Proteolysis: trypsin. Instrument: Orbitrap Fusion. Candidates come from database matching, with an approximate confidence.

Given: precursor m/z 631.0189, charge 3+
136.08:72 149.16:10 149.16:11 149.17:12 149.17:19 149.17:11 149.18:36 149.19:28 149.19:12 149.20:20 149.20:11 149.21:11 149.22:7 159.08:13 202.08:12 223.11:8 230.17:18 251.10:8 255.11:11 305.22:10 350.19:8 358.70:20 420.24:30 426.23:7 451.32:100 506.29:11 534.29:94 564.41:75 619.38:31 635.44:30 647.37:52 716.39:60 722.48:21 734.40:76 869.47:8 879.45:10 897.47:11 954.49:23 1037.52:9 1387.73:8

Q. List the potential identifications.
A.
- [TMTpro]-DNISYGTNSALK[TMTpro] (very strong, 99%)

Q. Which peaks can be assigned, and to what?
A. immonium Y at 136.08 | int. GT at 159.08 | int. NS at 202.08 | int. SY-CO at 223.11 | int. SY at 251.10 | cleaved tag at 305.22 | b1 at 420.24 | y1 at 451.32 | a2 at 506.29 | b2 at 534.29 | y2 at 564.41 | a3 at 619.38 | y3 at 635.44 | b3 at 647.37 | b4-H2O at 716.39 | y4 at 722.48 | b4 at 734.40 | a5 at 869.47 | b5-H2O at 879.45 | b5 at 897.47 | b6 at 954.49 | b7-H2O at 1037.52